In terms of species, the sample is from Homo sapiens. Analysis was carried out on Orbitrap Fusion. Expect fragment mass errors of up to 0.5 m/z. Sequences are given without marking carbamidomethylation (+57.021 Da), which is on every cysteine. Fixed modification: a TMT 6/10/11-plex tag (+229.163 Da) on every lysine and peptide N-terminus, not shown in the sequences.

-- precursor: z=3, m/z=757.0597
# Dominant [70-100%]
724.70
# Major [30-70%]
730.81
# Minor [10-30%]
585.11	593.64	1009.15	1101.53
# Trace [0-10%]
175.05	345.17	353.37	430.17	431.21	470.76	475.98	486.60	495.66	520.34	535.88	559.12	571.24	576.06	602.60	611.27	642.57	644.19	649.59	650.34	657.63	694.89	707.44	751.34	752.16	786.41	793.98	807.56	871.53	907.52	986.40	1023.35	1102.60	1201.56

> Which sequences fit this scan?
HRS[+79.9663]IHEVDISNLEAALR (confidence 0.99)

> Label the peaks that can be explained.
724.70  prec-H3PO4+++
585.11  b7++
1101.53  y10
593.64  b8-H3PO4++
535.88  b7-H3PO4++
751.34  prec-H2O+++
1102.60  y10 13C
559.12  y5
470.76  b5++
175.05  y1
642.57  b8++
871.53  b13-H3PO4++
430.17  y4
353.37  b4-H3PO4++
650.34  b9-H3PO4++
986.40  y9